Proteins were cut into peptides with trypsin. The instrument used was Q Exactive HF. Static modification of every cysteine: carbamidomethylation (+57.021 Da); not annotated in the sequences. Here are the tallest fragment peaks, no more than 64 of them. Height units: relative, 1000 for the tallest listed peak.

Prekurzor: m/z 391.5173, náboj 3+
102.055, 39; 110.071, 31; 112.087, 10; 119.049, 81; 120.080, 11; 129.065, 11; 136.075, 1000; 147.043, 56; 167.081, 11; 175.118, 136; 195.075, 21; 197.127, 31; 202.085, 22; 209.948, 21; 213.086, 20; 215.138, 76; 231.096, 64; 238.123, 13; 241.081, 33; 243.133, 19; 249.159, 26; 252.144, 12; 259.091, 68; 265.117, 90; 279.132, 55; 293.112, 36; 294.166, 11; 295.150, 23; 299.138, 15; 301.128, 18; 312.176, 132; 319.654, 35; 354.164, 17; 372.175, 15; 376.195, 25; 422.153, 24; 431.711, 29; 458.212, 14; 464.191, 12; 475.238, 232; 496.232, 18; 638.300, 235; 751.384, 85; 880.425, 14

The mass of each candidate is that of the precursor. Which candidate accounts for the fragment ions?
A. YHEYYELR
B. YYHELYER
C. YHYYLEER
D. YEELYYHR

Best fit: D
A count of matched b and y ions gives 2 for A, 2 for B, 3 for C and 11 for D.

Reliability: secure, 99%
Fragment matches: 136.075 is imm(Y); 638.300 is y4; 475.238 is y3; 175.118 is y1; 312.176 is y2; 265.117 is a2; 751.384 is y5; 215.138 is int. EL-CO; 259.091 is int. EE; 231.096 is int. EE-CO; 102.055 is imm(E); 293.112 is b2; 319.654 is y4++; 241.081 is int. EE-H2O; 110.071 is imm(H); 431.711 is y6-H2O++; 376.195 is y5++; 422.153 is b3; 295.150 is y2-NH3; 243.133 is int. EL; 496.232 is y7-H2O++; 301.128 is int. YH; 354.164 is int. EEL-H2O; 372.175 is int. EEL; 458.212 is y3-NH3; 880.425 is y6; 238.123 is y3++; 464.191 is int. YYH; 294.166 is y2-H2O; 112.087 is imm(R-NH3)